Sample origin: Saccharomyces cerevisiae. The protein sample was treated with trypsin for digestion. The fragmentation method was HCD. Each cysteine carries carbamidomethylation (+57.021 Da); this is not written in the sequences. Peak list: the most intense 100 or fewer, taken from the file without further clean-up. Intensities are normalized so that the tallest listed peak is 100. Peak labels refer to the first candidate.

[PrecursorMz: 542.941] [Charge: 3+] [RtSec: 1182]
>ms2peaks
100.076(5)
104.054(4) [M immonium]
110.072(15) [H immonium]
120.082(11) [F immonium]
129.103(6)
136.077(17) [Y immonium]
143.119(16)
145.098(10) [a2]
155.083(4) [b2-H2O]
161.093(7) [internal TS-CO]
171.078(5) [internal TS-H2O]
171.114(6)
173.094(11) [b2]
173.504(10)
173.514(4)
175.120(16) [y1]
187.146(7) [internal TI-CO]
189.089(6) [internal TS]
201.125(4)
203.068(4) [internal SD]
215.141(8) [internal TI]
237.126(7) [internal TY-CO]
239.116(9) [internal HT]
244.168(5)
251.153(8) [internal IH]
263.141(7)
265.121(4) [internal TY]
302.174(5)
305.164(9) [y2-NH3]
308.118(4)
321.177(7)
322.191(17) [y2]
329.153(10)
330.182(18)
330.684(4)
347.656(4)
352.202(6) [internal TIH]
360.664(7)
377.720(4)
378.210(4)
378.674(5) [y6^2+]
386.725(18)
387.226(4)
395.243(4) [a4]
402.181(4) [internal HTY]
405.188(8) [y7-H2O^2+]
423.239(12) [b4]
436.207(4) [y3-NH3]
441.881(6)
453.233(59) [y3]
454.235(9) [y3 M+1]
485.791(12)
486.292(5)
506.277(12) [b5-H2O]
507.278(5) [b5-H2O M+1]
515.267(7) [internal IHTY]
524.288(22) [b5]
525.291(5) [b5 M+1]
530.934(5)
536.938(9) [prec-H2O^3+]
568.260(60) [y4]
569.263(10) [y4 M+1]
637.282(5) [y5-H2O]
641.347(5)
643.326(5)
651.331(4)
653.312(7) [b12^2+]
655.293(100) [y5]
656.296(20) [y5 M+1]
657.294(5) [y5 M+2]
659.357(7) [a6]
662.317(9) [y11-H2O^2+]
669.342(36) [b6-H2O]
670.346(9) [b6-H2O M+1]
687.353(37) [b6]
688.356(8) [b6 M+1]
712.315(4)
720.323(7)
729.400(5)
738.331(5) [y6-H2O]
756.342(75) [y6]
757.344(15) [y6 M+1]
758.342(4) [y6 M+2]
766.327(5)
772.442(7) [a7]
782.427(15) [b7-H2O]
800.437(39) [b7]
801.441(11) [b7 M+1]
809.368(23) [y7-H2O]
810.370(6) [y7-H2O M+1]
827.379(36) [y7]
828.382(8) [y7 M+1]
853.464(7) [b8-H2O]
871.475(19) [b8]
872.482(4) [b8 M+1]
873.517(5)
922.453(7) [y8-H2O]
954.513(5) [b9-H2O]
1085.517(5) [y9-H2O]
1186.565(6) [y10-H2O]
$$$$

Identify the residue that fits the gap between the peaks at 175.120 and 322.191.
The separation is 147.071, consistent with phenylalanine (F) at residue mass 147.068.

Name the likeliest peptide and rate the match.
ATIHTYLATSDMFR (secure, 99%)

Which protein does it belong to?
2-isopropylmalate synthase 2, mitochondrial (LEU9, Q12166), residues 150 to 163; it is shared, with other genes numbering 1.

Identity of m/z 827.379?
m/z 827.379 corresponds to y7, i.e. the last 7 residues (ATSDMFR), charge 1+.

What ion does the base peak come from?
m/z: 655.293 | Ion: y5 | Description: the last 5 residues (SDMFR), charge 1+